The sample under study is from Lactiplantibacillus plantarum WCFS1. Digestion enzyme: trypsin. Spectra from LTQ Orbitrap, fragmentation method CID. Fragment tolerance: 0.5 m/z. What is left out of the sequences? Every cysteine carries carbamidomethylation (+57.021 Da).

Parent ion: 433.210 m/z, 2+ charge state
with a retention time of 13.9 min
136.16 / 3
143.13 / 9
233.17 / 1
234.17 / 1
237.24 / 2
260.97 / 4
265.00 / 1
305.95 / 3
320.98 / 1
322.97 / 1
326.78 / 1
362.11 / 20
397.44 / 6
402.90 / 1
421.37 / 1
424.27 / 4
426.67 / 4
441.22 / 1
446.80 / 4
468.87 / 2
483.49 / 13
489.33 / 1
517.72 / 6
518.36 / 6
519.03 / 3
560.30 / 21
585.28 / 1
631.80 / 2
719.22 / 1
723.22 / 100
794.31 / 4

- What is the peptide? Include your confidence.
  AAYYYSK
Confidence: 0.99

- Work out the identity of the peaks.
  imm Y = 136.16, b2 = 143.13, b3 = 305.95, y5²⁺ = 362.11, precursor-H2O²⁺ = 424.27, y4 = 560.30, y5 = 723.22, y6 = 794.31

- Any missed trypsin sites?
  It has none.

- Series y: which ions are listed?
  y4, y5 and y6.

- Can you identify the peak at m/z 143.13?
  m/z 143.13 corresponds to b2, i.e. the first 2 residues (AA), charge 1+.